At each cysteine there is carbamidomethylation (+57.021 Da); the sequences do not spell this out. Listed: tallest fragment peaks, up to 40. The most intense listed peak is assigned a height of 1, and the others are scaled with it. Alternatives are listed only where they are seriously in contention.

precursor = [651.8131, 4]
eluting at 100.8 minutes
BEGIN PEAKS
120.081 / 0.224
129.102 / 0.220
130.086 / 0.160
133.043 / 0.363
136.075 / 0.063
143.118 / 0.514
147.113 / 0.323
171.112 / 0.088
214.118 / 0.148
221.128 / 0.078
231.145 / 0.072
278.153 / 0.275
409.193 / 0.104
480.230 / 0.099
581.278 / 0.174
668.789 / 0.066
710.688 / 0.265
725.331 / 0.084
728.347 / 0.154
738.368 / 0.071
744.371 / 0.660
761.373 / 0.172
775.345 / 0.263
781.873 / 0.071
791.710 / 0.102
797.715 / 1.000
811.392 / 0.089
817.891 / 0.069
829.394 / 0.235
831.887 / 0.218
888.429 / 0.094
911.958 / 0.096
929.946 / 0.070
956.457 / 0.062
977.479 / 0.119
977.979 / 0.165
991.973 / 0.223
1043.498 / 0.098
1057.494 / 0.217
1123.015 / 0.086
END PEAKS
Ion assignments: 147.113 y1 +K, 278.153 y2 +M, 409.193 y3 +M, 480.230 y4 +A, 581.278 y5 +T, 728.347 y6 +F, 829.394 y7 +T, 710.688 y18^3+, 744.371 y19^3+ +T, 797.715 y20^3+ +C, 214.118 b2 +[Carbamyl]-GL, 775.345 b13^2+, 831.887 b14^2+ +I, 888.429 b15^2+ +I, 129.102 y1-H2O, 130.086 y1-NH3, 929.946 b16-H2O^2+, 120.081 immonium F, 133.043 immonium C(cam)
Top candidate: [Carbamyl]-GLCTGCSRLDRTEIITFTAMMK (prob. 0.70)
Measured neutral mass: 2603.223 Da

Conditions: Protease for the digest: trypsin. Peptides were fragmented with HCD and the spectra were recorded on Orbitrap Exploris 480.